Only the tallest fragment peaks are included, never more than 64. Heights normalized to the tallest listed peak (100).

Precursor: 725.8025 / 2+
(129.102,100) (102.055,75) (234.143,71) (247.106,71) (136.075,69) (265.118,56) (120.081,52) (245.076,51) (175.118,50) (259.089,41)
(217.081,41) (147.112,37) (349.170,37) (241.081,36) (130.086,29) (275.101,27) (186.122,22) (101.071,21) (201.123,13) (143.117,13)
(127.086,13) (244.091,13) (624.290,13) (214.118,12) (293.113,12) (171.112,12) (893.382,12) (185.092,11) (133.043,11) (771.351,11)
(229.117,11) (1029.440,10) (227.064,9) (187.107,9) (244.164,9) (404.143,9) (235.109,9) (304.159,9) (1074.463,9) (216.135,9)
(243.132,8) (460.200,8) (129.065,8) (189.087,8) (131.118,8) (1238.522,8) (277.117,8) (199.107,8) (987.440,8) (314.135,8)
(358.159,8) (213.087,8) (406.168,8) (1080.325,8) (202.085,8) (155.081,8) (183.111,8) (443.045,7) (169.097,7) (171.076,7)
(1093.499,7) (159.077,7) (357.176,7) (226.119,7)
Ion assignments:
* 101.071 = immonium Q
* 102.055 = a1
* 120.081 = immonium F
* 129.102 = y1-H2O
* 130.086 = y1-NH3
* 136.075 = immonium Y
* 147.112 = y1
* 216.135 = y2-H2O
* 234.143 = y2
* 265.118 = a2
* 275.101 = b2-H2O
* 293.113 = b2
* 349.170 = y3
* 404.143 = b3-H2O
* 460.200 = y4-NH3
* 624.290 = y5
* 771.351 = y6
* 1029.440 = y8
Suggested sequence: EYEEEFFQN[Deamidated]SK (99%)
Elemental formula: C65H87N13O25
Theoretical neutral mass: 1449.5936 Da
Error: -2.2 ppm
Matched intensity: 49%
Organism: Homo sapiens
Measured neutral mass: 1449.590 Da
Order not fixed by the main ion series: E1-Y2, F7-Q8

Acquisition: The sample was obtained from Homo sapiens. Experimental condition: run type: fraction series; material: post-mortem brain tissue; clinical group: dementia; fraction: ERLIC fraction 17. Digestion of the proteins employed trypsin. The peptide ions were fragmented by HCD.